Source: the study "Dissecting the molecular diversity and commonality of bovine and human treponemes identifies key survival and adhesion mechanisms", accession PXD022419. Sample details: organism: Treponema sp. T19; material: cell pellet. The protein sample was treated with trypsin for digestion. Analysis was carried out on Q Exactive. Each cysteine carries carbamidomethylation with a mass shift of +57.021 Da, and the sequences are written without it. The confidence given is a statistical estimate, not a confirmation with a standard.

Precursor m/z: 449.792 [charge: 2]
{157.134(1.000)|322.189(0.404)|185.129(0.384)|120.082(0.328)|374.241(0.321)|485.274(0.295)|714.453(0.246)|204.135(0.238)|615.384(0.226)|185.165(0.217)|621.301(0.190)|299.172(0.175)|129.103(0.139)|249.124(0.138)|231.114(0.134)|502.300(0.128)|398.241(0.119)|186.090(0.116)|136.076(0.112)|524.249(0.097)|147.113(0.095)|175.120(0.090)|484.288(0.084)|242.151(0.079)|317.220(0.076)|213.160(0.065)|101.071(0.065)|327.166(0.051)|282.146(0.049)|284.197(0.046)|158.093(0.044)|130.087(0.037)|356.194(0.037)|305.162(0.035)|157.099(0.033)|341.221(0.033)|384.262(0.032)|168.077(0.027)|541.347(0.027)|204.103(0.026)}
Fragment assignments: 147.113 -> y1, 204.135 -> y2, 317.220 -> y3, 374.241 -> y4, 502.300 -> y5, 615.384 -> y6, 714.453 -> y7, 185.129 -> b2, 284.197 -> b3, 129.103 -> y1-H2O, 130.087 -> y1-NH3, 485.274 -> y5-NH3, 157.134 -> a2, 158.093 -> int QG-CO, 185.165 -> int IV-CO, 186.090 -> int QG, 213.160 -> int IV, 242.151 -> int IQ, 299.172 -> int IQG, 341.221 -> int VIQ, 356.194 -> int QGLG, 398.241 -> int VIQG, 101.071 -> imm Q
Putative peptide: AIVIQGLGK (99%)
PTMs: none
Matched intensity: 69%
Bond coverage: 7 of 8
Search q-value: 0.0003
Source protein: Beta-ketoacyl-[acyl-carrier-protein] synthase III (fabH, A0AA87NVR5)
Observed mass: 897.569 Da
Order not shown by the fragments: A1-I2